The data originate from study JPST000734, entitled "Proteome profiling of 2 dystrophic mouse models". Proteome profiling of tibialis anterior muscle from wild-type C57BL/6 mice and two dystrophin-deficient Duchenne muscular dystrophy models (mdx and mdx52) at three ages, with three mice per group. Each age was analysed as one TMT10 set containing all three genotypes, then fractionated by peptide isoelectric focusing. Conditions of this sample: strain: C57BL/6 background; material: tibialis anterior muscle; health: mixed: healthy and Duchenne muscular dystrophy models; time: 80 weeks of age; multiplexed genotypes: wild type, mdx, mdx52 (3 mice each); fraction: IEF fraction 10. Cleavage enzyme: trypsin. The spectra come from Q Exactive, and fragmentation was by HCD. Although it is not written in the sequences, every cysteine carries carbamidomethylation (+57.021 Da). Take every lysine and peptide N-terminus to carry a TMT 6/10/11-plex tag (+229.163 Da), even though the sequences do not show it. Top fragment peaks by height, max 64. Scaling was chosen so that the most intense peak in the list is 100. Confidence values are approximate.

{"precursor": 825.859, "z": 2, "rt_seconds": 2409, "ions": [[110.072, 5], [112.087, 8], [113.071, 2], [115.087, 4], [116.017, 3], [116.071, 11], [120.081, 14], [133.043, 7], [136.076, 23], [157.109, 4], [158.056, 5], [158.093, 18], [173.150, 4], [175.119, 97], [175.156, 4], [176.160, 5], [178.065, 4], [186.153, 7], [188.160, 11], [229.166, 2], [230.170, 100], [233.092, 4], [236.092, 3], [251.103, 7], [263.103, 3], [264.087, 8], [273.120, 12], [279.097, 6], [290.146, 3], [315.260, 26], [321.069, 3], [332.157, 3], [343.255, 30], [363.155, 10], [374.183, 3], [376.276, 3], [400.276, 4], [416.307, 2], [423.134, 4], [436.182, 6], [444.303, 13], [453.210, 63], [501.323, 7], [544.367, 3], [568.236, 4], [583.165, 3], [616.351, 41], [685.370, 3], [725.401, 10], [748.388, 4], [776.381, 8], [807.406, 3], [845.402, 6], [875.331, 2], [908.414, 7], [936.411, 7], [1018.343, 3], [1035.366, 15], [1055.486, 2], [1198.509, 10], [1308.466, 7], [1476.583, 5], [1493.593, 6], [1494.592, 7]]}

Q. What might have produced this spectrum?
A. LTGDCCFDYDR
Reliability: 0.99

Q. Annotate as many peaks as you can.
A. 112.087 is immonium R-NH3, 120.081 is immonium F, 133.043 is immonium C(cam), 136.076 is immonium Y, 157.109 is y1-H2O, 158.093 is y1-NH3, 175.119 is y1, 230.170 is whole tag, 251.103 is internal-DY-CO, 263.103 is internal-FD, 273.120 is y2-NH3, 279.097 is internal-DY, 290.146 is y2, 315.260 is a1, 321.069 is internal-CC, 343.255 is b1, 416.307 is a2, 423.134 is internal-CFD, 436.182 is y3-NH3, 444.303 is b2, 453.210 is y3, 501.323 is b3, 568.236 is y4, 583.165 is internal-DCCF, 616.351 is b4, 748.388 is a5, 776.381 is b5, 875.331 is y6, 908.414 is a6, 936.411 is b6, 1018.343 is y7-NH3, 1035.366 is y7, 1198.509 is b8, 1308.466 is y10

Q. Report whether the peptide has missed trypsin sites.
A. Zero.

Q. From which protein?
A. Somatomedin-B and thrombospondin type-1 domain-containing protein (Sbspon, Q3UPR9), residues 58 to 68.